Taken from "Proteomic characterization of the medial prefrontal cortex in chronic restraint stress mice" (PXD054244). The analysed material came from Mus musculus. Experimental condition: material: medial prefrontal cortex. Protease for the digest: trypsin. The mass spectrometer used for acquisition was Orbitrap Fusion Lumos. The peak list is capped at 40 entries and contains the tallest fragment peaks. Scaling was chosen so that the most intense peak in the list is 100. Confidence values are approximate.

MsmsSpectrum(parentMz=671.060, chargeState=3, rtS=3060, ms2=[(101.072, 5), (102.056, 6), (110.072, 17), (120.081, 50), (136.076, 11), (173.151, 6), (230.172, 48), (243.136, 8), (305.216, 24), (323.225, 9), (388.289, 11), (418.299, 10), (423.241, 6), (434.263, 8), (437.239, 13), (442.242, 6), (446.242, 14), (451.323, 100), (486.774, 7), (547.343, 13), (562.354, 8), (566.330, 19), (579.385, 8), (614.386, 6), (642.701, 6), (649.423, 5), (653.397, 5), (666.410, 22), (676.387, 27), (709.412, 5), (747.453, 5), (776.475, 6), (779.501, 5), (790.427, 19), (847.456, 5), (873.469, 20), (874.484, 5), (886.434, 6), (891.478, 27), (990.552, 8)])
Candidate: (tmtpro)-ELENTVLELSQK(tmtpro)
Confidence: near certain, 99%
PTMs: a TMTpro tag on the N-terminus and a TMTpro tag on K12
Chemical formula: C76[13C]14H153N17[15N]4O29
Share of listed intensity explained: 52%
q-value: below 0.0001
Protein: Golgin subfamily A member 4 (Golga4, Q91VW5)
Neutral mass: 2010.158 Da
Annotation:
451.323: y1
579.385: y2
666.410: y3
779.501: y4
434.263: b1
547.343: b2
676.387: b3
790.427: b4
891.478: b5
990.552: b6
562.354: y2-17
873.469: b5-18
243.136: internal LE
101.072: Q immonium
102.056: E immonium
305.216: whole tag